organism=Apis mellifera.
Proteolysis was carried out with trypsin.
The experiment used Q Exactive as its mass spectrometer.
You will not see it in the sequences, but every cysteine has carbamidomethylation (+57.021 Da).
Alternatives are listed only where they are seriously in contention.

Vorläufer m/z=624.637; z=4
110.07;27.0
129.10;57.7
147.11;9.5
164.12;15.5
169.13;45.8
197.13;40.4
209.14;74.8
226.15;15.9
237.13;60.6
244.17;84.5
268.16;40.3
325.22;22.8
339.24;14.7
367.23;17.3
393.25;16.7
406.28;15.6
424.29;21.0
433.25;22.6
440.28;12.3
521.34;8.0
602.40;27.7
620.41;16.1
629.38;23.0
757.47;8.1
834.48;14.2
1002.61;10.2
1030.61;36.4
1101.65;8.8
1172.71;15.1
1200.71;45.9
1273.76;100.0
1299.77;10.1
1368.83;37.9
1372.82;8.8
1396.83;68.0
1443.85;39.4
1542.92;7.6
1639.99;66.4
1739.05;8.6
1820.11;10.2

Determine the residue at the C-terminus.
Lysine, i.e. K.

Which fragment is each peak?
147.11 y1 +K, 244.17 y2 +P, 440.28 y4 +PV, 1273.76 y12, 1372.82 y13 +V, 1443.85 y14 +A, 1542.92 y15 +V, 1639.99 y16 +P, 1739.05 y17 +V, 237.13 b2 +HV, 433.25 b4 +PV, 629.38 b6 +PV, 757.47 b7 +K, 129.10 y1-H2O, 226.15 y2-H2O, 325.22 y3-H2O, 209.14 a2, 169.13 int(VP-CO), 197.13 int(VP), 268.16 int(PVA), 367.23 int(VPVA), 393.25 int(VPVP), 424.29 int(VPVK), 521.34 int(PVPVK), 620.41 int(PVPVKV), 110.07 H immonium

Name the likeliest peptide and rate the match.
HVPVPVKVPVAVPVDRPVAVPVPK
Posterior probability: 99%
Alternative assignments: none found

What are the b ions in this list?
b2, b4, b6 and b7.

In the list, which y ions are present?
y1, y2, y4, y12, y13, y14, y15, y16 and y17.